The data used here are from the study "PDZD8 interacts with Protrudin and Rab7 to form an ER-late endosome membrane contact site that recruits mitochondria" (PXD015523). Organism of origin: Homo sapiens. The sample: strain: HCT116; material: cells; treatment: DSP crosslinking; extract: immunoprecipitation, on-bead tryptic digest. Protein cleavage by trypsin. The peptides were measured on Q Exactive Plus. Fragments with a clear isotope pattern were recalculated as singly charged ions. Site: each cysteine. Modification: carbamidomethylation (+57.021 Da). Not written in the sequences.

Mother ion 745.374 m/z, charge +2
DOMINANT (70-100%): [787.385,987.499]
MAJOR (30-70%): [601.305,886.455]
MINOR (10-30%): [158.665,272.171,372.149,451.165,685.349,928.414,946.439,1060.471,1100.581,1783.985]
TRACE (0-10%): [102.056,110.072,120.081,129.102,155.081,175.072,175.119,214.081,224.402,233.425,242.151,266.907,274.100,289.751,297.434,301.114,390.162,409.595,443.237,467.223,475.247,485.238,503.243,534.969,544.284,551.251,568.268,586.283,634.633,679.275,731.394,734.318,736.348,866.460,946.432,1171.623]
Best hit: SSGSALTVWGTGNPR
Confidence: secure, 99%
Formula: C63H100N20O22 | Explained intensity: 68% | Bond coverage: 11 of 14
Interpreted peaks: 787.385 (y7), 987.499 (y9), 601.305 (y6), 886.455 (y8), 1100.581 (y10), 272.171 (y2), 685.349 (b8-H2O), 372.149 (b5-H2O), 175.119 (y1), 503.243 (b6), 443.237 (y4), 485.238 (b6-H2O), 390.162 (b5), 544.284 (y5), 301.114 (b4-H2O), 586.283 (b7-H2O), 214.081 (b3-H2O), 1171.623 (y11), 175.072 (b2)